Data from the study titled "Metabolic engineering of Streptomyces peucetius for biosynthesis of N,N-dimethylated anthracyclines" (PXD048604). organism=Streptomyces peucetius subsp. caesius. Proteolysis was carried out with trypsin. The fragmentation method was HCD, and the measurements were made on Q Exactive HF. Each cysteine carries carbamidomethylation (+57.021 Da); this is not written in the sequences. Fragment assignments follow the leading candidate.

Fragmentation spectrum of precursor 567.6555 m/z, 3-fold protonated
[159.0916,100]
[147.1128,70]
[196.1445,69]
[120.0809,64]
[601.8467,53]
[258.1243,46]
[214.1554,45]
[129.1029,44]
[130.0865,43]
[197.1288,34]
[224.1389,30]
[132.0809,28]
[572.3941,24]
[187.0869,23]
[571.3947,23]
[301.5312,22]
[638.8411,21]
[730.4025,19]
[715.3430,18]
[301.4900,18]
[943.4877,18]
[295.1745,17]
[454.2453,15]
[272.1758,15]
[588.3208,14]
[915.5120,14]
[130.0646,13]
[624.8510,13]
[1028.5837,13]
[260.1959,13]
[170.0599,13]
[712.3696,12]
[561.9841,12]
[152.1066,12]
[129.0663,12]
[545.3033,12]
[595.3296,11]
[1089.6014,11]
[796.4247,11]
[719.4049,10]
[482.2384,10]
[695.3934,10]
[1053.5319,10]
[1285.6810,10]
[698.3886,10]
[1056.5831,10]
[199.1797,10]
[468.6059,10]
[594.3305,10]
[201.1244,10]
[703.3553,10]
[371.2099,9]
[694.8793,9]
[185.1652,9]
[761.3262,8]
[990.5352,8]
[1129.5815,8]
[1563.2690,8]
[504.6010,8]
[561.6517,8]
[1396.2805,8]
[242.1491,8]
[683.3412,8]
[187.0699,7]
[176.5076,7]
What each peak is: 147.1128 y1 | 260.1959 y2 | 719.4049 y6 | 990.5352 y8 | 1089.6014 y9 | 545.3033 y9^2 | 601.8467 y10^2 | 694.8793 y11^2 | 730.4025 y12^2 | 242.1491 b2 | 129.1029 y1-18 | 130.0865 y1-17 | 224.1389 b2-18 | 295.1745 b3-18 | 482.2384 b4-17 | 588.3208 b10-18^2 | 638.8411 b11-18^2 | 712.3696 b12-18^2 | 214.1554 a2 | 561.6517 parent-18^3 | 258.1243 int. AW | 120.0809 imm F | 159.0916 imm W | 561.9841 parent-18^3 13C
Proposed sequence: QLAWLVDRPNTFIK
Probability: 99%
Formula: C80H125N21O20
Explained intensity: 53%
Protein match: Transaldolase (tal, A0ABY6I3E7)
Organism: Streptomyces peucetius
Order not shown by the fragments: Q1-L2, D7-R8, P9-F12